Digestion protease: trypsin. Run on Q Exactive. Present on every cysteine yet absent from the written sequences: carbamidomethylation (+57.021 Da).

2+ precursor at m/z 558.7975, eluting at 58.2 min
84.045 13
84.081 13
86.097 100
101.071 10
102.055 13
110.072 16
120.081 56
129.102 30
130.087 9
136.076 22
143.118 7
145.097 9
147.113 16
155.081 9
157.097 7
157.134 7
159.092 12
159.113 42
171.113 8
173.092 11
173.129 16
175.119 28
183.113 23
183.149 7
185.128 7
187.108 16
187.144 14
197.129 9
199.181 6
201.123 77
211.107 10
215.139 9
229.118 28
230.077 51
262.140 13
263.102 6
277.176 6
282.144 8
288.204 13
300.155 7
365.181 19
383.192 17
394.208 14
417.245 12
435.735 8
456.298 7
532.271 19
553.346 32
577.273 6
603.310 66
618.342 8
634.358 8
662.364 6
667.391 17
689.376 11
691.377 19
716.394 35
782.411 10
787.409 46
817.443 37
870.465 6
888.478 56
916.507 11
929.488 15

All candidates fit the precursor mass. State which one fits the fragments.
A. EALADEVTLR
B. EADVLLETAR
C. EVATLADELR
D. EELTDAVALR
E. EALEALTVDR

Choice C (EVATLADELR). Match counts for b and y ions: 3 for A, 2 for B, 10 for C, 2 for D and 2 for E.

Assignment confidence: 0.99
Peak identities: 84.05 (imm(E-18)), 86.10 (imm(L/I)), 102.06 (a1), 143.12 (internal VA-28), 145.10 (internal AT-28), 155.08 (internal AT-18), 157.13 (internal LA-28), 171.11 (internal VA), 173.09 (internal AT), 175.12 (y1), 185.13 (internal LA), 187.14 (internal TL-28), 197.13 (internal TL-18), 201.12 (a2), 211.11 (b2-18), 215.14 (internal TL), 229.12 (b2), 282.14 (b3-18), 288.20 (y2), 300.16 (b3), 383.19 (b4-18), 417.25 (y3), 435.74 (y8-18^2), 532.27 (y4), 603.31 (y5), 716.39 (y6), 817.44 (y7), 870.47 (y8-18), 888.48 (y8)